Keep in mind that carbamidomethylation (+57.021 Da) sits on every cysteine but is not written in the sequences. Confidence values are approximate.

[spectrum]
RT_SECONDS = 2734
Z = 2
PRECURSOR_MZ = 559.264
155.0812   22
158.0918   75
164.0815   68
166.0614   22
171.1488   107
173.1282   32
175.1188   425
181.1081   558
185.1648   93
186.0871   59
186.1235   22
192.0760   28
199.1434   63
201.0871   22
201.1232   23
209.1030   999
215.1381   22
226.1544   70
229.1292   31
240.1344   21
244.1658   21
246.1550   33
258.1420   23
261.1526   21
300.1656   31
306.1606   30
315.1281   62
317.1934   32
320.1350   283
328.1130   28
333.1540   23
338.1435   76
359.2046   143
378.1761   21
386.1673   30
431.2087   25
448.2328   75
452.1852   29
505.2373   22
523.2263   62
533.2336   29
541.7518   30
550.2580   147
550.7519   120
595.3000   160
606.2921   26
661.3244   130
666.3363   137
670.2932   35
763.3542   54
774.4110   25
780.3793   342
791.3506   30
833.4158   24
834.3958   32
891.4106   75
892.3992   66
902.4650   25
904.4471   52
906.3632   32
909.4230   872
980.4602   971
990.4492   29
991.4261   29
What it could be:
1. HAENAFMAAR	99%
PTMs: none
Formula: C47H72N16O14S
Calculated mass: 1116.5135 Da
Bond coverage: 9 of 9
Protein match: Methyltransferase-like protein (SPO3260, Q5LNE5)
Protein positions: 234-243
Protein's organism: Ruegeria pomeroyi
Residues the ladder does not order: none
Assigned peaks: [(158.0918, "y1-NH3"), (175.1188, "y1"), (181.1081, "a2"), (186.0871, "internal NA"), (201.0871, "internal AE"), (209.1030, "b2"), (229.1292, "y2-NH3"), (246.1550, "y2"), (300.1656, "y3-NH3"), (315.1281, "internal AEN"), (317.1934, "y3"), (320.1350, "b3-H2O"), (333.1540, "internal NAF"), (338.1435, "b3"), (386.1673, "internal AENA"), (431.2087, "y4-NH3"), (448.2328, "y4"), (452.1852, "b4"), (523.2263, "b5"), (550.2580, "precursor-H2O++"), (550.7519, "precursor-NH3++"), (595.3000, "y5"), (666.3363, "y6"), (670.2932, "b6"), (763.3542, "y7-NH3"), (780.3793, "y7"), (891.4106, "y8-H2O"), (892.3992, "y8-NH3"), (909.4230, "y8"), (980.4602, "y9")]

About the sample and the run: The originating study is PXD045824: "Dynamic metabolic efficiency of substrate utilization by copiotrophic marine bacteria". Organisms in this study: Alteromonas macleodii and Ruegeria pomeroyi DSS-3. The sample: strain: DSS-3; material: cells; medium: acetate. Enzymatic digestion was performed using trypsin. Instrument used: Orbitrap Fusion.